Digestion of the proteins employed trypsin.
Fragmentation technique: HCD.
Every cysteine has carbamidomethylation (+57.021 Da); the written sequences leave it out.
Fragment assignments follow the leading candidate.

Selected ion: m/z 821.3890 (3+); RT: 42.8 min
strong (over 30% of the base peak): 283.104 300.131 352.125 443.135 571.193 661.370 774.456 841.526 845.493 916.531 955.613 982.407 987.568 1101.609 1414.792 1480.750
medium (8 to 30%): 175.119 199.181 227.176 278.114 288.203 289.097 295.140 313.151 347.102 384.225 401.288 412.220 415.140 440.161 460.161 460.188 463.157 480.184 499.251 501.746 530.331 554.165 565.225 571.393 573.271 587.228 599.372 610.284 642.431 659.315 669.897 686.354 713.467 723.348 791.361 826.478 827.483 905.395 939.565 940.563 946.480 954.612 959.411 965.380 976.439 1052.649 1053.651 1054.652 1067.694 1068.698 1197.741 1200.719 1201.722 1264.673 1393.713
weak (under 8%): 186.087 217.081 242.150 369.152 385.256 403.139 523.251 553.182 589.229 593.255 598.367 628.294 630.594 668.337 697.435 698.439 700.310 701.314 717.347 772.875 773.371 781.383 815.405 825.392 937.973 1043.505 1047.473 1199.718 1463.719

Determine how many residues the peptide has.
A total of 22 residues.

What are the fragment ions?
ion	m/z
y1	175.119
y2	288.203
y3	401.288
y4	530.331
y5	661.370
y6	774.456
y7	845.493
y8	916.531
y9	987.568
y10	1101.609
y11	1264.673
y12	1393.713
y13	1480.750
y17^2	946.480
b3	283.104
b4	443.135
b5	571.193
b9	982.407
y7-18	827.483
y13-17	1463.719
y17-17^2	937.973
b5-18	553.182
b5-17	554.165
b9-17	965.380
a4	415.140
NA internal	186.087
LL-28 internal	199.181
SE internal	217.081
LL internal	227.176
YN internal	278.114
CQ internal	289.097
PTN-18 internal	295.140
PTN internal	313.151
NCQ internal	403.139
PTNV internal	412.220
GNCQ internal	460.161
PTNVS internal	499.251
PTNVSE internal	628.294

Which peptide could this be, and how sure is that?
(-17.03)-QGNCQPTNVSEYNAAALMELLR
Reliability: 99%
Not ruled out: -